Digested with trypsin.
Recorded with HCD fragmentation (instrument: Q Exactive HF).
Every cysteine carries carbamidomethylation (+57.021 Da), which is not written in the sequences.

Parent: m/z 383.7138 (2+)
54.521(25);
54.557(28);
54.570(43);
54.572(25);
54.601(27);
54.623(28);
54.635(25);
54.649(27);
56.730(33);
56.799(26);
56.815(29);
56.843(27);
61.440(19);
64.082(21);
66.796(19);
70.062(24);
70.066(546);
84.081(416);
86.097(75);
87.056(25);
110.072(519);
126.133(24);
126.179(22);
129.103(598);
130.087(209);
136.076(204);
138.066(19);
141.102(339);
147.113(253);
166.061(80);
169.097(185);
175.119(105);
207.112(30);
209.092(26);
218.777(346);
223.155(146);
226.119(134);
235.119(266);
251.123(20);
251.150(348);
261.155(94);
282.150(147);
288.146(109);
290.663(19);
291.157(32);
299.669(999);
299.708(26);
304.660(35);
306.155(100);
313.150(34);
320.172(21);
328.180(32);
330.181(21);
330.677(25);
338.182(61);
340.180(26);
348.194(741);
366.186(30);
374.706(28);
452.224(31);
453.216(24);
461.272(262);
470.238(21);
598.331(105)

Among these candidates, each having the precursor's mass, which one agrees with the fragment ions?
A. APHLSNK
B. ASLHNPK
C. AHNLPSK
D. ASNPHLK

A
Matching b and y ions: 7 for A, 2 for B, 2 for C and 2 for D.

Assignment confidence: confident
Marked peaks: imm(P) 70.066, imm(K-NH3) 84.081, imm(L/I) 86.097, imm(N) 87.056, imm(H) 110.072, y(1)-H2O 129.103, y(1)-NH3 130.087, a(2) 141.102, y(1) 147.113, b(2) 169.097, internal-HL-CO 223.155, internal-PH 235.119, internal-HL 251.150, y(2) 261.155, b(3)-H2O 288.146, y(5)-H2O++ 290.663, y(5)-NH3++ 291.157, y(5)++ 299.669, b(3) 306.155, internal-HLS-H2O 320.172, y(3)-H2O 330.181, internal-HLS 338.182, precursor-H2O++ 374.706, internal-HLSN 452.224, y(4) 461.272, y(5) 598.331